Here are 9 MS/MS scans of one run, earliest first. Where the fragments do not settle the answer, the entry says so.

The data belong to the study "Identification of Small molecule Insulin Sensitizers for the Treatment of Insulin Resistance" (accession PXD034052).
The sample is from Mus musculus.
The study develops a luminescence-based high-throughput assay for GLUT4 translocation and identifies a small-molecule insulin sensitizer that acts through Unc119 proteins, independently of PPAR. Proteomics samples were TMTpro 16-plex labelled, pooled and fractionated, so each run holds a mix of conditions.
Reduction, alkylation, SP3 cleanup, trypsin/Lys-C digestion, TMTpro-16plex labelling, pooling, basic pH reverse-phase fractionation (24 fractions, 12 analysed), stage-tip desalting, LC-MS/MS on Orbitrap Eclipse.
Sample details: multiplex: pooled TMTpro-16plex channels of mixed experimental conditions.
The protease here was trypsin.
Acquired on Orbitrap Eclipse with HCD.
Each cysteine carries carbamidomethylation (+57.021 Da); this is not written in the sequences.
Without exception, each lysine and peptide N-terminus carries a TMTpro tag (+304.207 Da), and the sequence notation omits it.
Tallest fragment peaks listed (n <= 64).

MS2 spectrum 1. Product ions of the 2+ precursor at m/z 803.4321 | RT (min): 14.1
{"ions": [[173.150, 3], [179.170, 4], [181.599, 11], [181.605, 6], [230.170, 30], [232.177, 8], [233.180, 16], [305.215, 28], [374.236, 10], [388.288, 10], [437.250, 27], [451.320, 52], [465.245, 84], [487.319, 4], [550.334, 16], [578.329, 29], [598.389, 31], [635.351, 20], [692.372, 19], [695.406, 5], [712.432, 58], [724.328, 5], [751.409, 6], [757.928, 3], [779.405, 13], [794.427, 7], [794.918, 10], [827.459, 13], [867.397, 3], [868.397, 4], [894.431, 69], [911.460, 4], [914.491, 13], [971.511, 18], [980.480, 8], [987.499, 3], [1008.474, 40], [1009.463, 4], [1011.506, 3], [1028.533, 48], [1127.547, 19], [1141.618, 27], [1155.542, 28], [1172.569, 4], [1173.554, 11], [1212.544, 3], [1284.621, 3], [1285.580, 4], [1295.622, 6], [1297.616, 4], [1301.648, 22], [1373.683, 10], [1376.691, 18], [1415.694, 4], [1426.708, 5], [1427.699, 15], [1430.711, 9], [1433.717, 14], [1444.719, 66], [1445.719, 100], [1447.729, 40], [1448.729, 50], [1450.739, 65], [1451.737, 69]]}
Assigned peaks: y(1) +K 451.320; y(2) +F 598.389; y(3) +N 712.432; y(4) +D 827.459; y(5) +S 914.491; y(6) +G 971.511; y(7) +G 1028.533; y(8) +L 1141.618; b(1) +C 465.245; b(2) +L 578.329; b(3) +G 635.351; b(4) +G 692.372; b(5) +S 779.405; b(6) +D 894.431; b(7) +N 1008.474; b(8) +F 1155.542; y(3)-17 695.406; y(7)-17 1011.506; a(1) 437.250; a(2) 550.334; a(5) 751.409; a(7) 980.480; a(8) 1127.547; p-18(2+) 794.427; p-17(2+) 794.918; cleaved tag 305.215
Potential peptides:
1. CLGGSDNFK | 0.99

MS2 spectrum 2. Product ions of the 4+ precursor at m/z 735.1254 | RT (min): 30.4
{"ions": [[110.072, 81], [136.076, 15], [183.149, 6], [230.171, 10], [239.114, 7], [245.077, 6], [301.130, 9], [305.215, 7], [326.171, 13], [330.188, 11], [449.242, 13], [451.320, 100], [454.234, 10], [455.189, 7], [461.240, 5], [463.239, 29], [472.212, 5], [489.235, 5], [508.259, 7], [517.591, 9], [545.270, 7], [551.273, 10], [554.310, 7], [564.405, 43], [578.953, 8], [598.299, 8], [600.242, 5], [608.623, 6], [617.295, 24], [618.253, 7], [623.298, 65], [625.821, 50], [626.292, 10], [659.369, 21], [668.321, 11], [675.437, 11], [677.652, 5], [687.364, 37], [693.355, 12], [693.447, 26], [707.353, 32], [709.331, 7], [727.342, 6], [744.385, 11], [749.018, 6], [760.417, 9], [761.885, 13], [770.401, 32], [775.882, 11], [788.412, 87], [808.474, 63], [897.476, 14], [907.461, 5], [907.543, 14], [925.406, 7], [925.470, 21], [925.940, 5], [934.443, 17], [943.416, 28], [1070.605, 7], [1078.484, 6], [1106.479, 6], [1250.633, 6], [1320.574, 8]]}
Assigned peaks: y(1) +K 451.320; y(2) +I 564.405; y(3) +E 693.447; y(4) +D 808.474; y(5) +V 907.543; y(6) +Y 1070.605; b(4) 687.364; b(5) +T 788.412; b(6) +H 925.470; b(6)(2+) 463.239; b(9) +PID 1250.633; b(9)(2+) 625.821; b(10)(2+) +Y 707.353; b(11)(2+) +H 775.882; b(11)(3+) 517.591; b(12)(3+) +T 551.273; b(14)(2+) +TD 934.443; b(14)(3+) 623.298; b(15)(3+) +Y 677.652; b(17)(3+) +VD 749.018; y(3)-18 675.437; b(5)-18 770.401; b(6)-18 907.461; b(6)-18(2+) 454.234; a(4) 659.369; a(5) 760.417; a(6) 897.476; internal TH 239.114; internal DE 245.077; internal YH 301.130; internal PID 326.171; internal HTTD 455.189; internal PIDY 489.235; internal PIDYH 626.292; internal PIDYHT 727.342; immonium H 110.072; immonium Y 136.076; cleaved tag 305.215
Potential peptides:
1. EN[Ammonia-loss]GVTHPIDYHTTDYVDEIK | 0.70

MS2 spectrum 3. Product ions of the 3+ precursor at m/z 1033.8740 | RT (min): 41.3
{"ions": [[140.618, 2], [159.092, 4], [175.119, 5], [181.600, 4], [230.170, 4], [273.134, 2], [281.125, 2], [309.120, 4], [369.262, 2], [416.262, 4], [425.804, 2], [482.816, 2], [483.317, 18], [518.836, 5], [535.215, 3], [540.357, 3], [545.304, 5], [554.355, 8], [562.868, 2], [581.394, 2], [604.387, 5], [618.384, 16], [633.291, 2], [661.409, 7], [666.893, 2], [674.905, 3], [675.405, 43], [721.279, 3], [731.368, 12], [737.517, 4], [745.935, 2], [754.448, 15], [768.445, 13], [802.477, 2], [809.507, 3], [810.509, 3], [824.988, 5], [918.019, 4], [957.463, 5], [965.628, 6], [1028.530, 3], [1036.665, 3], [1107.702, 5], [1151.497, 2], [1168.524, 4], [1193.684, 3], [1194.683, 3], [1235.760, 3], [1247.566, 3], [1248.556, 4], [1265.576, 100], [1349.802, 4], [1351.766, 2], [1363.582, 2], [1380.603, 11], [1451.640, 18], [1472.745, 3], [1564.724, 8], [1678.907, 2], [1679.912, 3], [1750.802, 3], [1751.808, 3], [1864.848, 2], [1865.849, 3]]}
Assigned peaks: y(1) +R 175.119; y(3) +QI 416.262; y(4) +E 545.304; y(6) +GE 731.368; y(8) +PE 957.463; y(11) +N[Ammonia-loss]GG 1168.524; y(12) +P 1265.576; y(12)(2+) 633.291; y(13) +D 1380.603; y(14) +A 1451.640; y(15) +L 1564.724; y(16) +W 1750.802; y(17) +N 1864.848; b(1) +K 737.517; b(1)(2+) 369.262; b(2)(2+) +I 425.804; b(3) +D 965.628; b(3)(2+) 483.317; b(4) +A 1036.665; b(4)(2+) 518.836; b(5) +A 1107.702; b(5)(2+) 554.355; b(6) +Q 1235.760; b(6)(2+) 618.384; b(7) +N 1349.802; b(7)(2+) 675.405; b(8)(2+) +W 768.445; b(9)(2+) +L 824.988; b(11)(2+) +AD 918.019; y(11)-17 1151.497; y(12)-18 1247.566; y(12)-17 1248.556; y(13)-17 1363.582; b(7)-17(2+) 666.893; internal PN[Ammonia-loss]GG 309.120; internal PN[Ammonia-loss]GGPE 535.215; immonium W 159.092; y(16) iso1 1751.808; y(17) iso1 1865.849
Potential peptides:
1. KIDAAQNWLADPN[Ammonia-loss]GGPEGEEQIR | 0.70

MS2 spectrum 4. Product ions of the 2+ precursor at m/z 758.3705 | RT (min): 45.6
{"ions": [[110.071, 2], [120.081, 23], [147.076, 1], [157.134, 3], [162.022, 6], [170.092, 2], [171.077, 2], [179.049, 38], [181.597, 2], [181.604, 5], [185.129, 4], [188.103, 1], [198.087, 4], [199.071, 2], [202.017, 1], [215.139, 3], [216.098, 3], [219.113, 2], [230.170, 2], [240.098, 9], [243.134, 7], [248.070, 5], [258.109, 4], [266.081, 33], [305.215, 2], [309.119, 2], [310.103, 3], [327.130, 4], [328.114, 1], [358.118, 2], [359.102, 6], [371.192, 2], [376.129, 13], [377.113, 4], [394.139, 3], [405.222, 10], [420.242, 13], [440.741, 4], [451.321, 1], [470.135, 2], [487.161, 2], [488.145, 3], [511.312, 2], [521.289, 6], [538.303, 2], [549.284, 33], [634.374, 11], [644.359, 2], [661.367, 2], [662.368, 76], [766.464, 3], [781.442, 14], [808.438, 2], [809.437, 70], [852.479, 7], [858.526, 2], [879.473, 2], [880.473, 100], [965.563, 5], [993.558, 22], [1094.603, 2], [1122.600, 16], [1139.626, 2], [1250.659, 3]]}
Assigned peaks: y(1) +C 179.049; y(2) +S 266.081; y(3) +Q 394.139; b(1) +D 420.242; b(2) +E 549.284; b(3) +L 662.368; b(4) +F 809.437; b(5) +A 880.473; b(6) +L 993.558; b(7) +E 1122.600; b(8) +Q 1250.659; y(2)-18 248.070; y(3)-18 376.129; y(3)-17 377.113; b(3)-18 644.359; a(2) 521.289; a(3) 634.374; a(4) 781.442; a(5) 852.479; a(6) 965.563; a(7) 1094.603; internal AL-28 157.134; internal AL 185.129; internal QS-28 188.103; internal QS-18 198.087; internal EL-28 215.139; internal QS 216.098; internal FA 219.113; internal EQ-18 240.098; internal EL 243.134; internal EQ 258.109; internal LEQ 371.192; immonium F 120.081; cleaved tag 305.215
Potential peptides:
1. DELFALEQSC | 0.99

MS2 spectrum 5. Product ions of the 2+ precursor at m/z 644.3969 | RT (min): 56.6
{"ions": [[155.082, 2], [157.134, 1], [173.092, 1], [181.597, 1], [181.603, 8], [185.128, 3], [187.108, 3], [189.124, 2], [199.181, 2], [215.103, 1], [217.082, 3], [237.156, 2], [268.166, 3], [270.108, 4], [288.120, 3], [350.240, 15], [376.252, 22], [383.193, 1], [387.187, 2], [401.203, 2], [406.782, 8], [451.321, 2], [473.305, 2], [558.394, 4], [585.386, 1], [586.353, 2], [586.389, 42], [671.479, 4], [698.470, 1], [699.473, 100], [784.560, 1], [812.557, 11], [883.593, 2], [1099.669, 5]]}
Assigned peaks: y(2) +VA 189.124; b(1) +A 376.252; b(2) +P 473.305; b(3) +I 586.389; b(4) +L 699.473; b(5) +I 812.557; b(6) +A 883.593; b(8) +TD 1099.669; y(4)-18 387.187; a(3) 558.394; a(4) 671.479; a(5) 784.560; internal AT-18 155.082; internal IA-28 157.134; internal AT 173.092; internal IA 185.128; internal DV-28 187.108; internal DV 215.103; internal TD 217.082; internal ATD-18 270.108; internal ATD 288.120; internal IATD 401.203
Potential peptides:
1. APILIATDVA | 0.99

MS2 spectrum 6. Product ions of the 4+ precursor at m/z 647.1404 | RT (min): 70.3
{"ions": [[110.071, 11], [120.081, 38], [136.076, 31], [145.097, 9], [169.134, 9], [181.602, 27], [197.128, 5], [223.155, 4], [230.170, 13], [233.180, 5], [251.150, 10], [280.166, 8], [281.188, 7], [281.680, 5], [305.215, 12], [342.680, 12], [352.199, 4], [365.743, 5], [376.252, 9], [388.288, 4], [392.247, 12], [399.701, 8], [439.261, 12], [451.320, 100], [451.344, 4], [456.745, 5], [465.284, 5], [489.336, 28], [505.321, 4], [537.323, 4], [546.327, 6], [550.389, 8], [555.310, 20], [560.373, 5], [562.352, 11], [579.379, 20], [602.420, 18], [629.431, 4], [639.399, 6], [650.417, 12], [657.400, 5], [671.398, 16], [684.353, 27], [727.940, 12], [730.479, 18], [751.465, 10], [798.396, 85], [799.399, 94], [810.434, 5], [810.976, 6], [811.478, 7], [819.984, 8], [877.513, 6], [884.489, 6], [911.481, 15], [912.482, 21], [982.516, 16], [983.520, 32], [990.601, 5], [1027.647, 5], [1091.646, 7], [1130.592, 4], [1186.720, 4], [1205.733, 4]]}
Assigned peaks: y(1) +K 451.320; y(2) +Q 579.379; y(3) +A 650.417; y(4) +T 751.465; b(1) +A 376.252; b(2) +L 489.336; b(3) +L 602.420; b(4) +Q 730.479; b(5) +M[Oxidation] 877.513; b(6) +I 990.601; b(7) +T 1091.646; b(9)(2+) +IH 671.398; b(10)(2+) +L 727.940; b(12)(2+) +PS 819.984; y(2)-17 562.352; y(2)-17(2+) 281.680; b(7)-64 1027.647; b(8)-18 1186.720; b(12)-18(2+) 810.976; internal TIH 352.199; internal ITIH 465.284; immonium H 110.071; cleaved tag 305.215; b(12)-18(2+) iso1 811.478
Potential peptides:
1. ALLQM[Oxidation]ITIHLPSPVTAQK | 0.99

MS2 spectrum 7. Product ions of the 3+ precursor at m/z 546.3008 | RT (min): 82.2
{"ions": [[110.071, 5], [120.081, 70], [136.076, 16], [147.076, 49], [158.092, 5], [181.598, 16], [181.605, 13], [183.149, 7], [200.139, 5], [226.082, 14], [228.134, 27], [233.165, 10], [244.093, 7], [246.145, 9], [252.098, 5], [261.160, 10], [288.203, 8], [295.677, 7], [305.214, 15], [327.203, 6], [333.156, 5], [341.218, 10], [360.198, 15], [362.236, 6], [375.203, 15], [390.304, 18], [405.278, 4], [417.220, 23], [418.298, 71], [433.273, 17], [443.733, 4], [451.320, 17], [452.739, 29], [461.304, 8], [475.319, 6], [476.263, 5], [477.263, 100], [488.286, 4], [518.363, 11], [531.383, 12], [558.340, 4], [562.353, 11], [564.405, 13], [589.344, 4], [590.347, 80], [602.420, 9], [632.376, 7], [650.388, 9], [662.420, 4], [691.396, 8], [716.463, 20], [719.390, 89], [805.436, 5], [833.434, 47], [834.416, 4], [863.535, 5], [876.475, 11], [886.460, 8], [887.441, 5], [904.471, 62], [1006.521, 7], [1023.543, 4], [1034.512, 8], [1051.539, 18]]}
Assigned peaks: y(1) +Q 147.076; y(2) +V 246.145; b(1) +G 362.236; b(2) +D 477.263; b(3) +L 590.347; b(4) +E 719.390; b(5) +N 833.434; b(6) +A 904.471; b(7) +F 1051.539; y(2)-18 228.134; y(3)-18 341.218; b(6)-18 886.460; b(6)-17 887.441; b(7)-17 1034.512; a(3) 562.353; a(4) 691.396; a(5) 805.436; a(6) 876.475; a(7) 1023.543; internal EN-18 226.082; internal FL-28 233.165; internal EN 244.093; internal FL 261.160; internal NLV 327.203; internal NAF 333.156; internal FLN 375.203; internal FLNL 488.286; immonium F 120.081; cleaved tag 305.214
Potential peptides:
1. GDLENAFLNLVQ | 0.99

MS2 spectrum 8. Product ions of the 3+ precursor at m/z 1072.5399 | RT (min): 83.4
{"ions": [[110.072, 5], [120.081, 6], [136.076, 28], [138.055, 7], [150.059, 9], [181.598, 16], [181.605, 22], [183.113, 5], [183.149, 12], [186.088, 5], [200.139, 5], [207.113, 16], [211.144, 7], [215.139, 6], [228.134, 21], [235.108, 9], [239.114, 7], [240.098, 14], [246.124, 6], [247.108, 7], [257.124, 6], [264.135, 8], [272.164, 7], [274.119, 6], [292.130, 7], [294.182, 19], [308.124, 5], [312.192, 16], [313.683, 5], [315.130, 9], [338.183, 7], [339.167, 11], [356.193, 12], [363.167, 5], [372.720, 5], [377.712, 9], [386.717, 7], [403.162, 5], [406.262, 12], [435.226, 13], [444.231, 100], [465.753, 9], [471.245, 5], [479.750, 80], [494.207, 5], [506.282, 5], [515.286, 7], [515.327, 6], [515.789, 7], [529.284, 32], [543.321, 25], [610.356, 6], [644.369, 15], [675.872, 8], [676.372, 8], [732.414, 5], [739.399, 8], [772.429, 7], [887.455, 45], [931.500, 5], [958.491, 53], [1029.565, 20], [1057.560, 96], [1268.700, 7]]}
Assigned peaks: y(1) +M 150.059; b(1) +T 406.262; b(2) +H 543.321; b(2)(2+) 272.164; b(3) +T 644.369; b(4) +Q 772.429; b(4)(2+) 386.717; b(5) +D 887.455; b(5)(2+) 444.231; b(6) +A 958.491; b(6)(2+) 479.750; b(7) +V 1057.560; b(7)(2+) 529.284; y(4)-18 494.207; b(3)-18(2+) 313.683; b(4)-18(2+) 377.712; b(5)-18(2+) 435.226; b(10)-18(2+) 675.872; b(11)-18(2+) 732.414; a(2) 515.327; a(7) 1029.565; internal PL-28 183.149; internal GQ 186.088; internal VQ-28 200.139; internal FS-28 207.113; internal PL 211.144; internal LT 215.139; internal VQ 228.134; internal FS 235.108; internal HT 239.114; internal QQ 257.124; internal QY-28 264.135; internal QY 292.130; internal PLT-18 294.182; internal SGY 308.124; internal PLT 312.192; internal QDA 315.130; internal VQQ 356.193; internal QYA 363.167; internal PLTLGQ 610.356; immonium H 110.072; immonium F 120.081; immonium Y 136.076; b(10)-18(2+) iso1 676.372
Potential peptides:
1. THTQDAVPLTLGQEFSGYVQQVQYAM | 0.90

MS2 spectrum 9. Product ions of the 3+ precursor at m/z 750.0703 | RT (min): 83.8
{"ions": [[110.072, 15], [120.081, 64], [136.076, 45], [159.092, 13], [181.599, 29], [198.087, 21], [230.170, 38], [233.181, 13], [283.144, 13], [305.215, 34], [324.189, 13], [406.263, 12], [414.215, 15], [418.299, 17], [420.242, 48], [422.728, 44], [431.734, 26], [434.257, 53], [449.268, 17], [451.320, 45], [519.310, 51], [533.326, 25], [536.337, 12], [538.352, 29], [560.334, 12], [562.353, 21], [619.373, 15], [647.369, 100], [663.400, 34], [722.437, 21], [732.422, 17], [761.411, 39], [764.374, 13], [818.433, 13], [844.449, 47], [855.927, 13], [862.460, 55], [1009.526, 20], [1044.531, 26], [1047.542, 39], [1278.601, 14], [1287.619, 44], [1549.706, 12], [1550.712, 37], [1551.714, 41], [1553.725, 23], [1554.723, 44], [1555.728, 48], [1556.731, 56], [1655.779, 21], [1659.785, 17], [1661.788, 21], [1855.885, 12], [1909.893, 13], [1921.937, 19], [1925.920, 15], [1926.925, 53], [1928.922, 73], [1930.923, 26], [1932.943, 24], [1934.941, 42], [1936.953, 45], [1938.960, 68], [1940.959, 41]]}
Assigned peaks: -
Potential peptides: not identified